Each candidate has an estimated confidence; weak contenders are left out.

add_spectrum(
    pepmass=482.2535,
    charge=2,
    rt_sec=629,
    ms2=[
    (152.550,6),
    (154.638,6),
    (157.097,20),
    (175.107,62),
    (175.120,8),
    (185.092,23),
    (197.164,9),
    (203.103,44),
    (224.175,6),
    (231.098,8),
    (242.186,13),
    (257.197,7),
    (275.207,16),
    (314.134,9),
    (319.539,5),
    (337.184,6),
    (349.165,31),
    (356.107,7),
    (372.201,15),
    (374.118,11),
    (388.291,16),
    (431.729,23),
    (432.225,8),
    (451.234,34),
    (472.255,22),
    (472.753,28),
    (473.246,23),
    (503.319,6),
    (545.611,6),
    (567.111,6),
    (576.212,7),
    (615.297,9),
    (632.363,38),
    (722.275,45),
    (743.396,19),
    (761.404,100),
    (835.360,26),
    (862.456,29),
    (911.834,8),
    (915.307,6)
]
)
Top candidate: TTEEDLKK
Assignment confidence: confident
Elemental formula: C40H70N10O17
Calculated monoisotopic mass: 962.4920 Da
Precursor error: +0.4 ppm
Explained intensity: 62%
Bond coverage: 6 of 7
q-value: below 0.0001
Protein: Gluconokinase (aq_288, O66641)
Taxon: Aquifex aeolicus
Neutral mass: 962.492 Da
Explained peaks: {"275.207": "y2", "388.291": "y3", "503.319": "y4", "632.363": "y5", "761.404": "y6", "862.456": "y7", "431.729": "y7^2", "203.103": "b2", "576.212": "b5", "257.197": "y2-H2O", "743.396": "y6-H2O", "372.201": "y6-H2O^2", "185.092": "b2-H2O", "314.134": "b3-H2O", "175.107": "a2", "473.246": "prec-H2O^2", "231.098": "internal TE", "242.186": "internal LK", "356.107": "internal EED-H2O", "374.118": "internal EED"}

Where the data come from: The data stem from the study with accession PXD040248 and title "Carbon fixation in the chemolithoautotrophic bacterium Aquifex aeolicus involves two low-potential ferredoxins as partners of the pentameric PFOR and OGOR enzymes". The sample derives from Aquifex aeolicus. Sample details: strain: VF5; material: cells; medium: SME mineral medium with H2/CO2 and thiosulfate; time: late exponential phase; extract: soluble fraction. Proteolysis: trypsin. Recorded with HCD fragmentation (instrument: Q Exactive).